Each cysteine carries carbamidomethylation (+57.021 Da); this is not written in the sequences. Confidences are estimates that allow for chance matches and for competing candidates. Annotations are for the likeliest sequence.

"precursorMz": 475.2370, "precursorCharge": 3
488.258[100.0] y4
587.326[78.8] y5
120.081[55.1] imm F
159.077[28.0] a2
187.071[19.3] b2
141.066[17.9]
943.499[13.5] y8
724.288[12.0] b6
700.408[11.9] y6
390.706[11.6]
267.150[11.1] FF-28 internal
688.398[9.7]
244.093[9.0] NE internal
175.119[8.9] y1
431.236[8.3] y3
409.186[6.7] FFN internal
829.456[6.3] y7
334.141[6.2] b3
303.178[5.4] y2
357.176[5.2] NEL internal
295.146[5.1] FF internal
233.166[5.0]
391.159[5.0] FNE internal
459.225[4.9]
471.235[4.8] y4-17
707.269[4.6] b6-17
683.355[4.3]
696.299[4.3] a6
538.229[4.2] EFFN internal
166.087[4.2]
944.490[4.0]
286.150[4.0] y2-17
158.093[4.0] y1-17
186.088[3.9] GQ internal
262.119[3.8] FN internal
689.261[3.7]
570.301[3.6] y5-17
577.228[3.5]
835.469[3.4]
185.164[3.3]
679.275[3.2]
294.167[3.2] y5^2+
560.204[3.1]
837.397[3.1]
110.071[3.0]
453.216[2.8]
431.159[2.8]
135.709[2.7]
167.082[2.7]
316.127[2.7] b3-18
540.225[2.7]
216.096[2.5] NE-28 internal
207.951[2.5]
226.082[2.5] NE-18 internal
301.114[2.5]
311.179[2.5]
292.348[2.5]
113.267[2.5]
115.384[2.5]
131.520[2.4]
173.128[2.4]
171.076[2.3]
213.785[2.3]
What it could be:
#1 GEFFNELVGQQR	high
Elemental formula: C63H94N18O20; Calculated mass: 1422.6892 Da; Precursor error: -0.0 ppm; Matched intensity: 78%; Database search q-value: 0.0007; Organism: Rattus norvegicus; Measured neutral mass: 1422.689 Da; Stretches of unproven order: G1-E2

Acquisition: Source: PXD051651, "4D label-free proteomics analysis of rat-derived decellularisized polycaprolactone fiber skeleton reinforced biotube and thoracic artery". Derived from Rattus norvegicus. The protease used was trypsin. Setup: Orbitrap Fusion, HCD.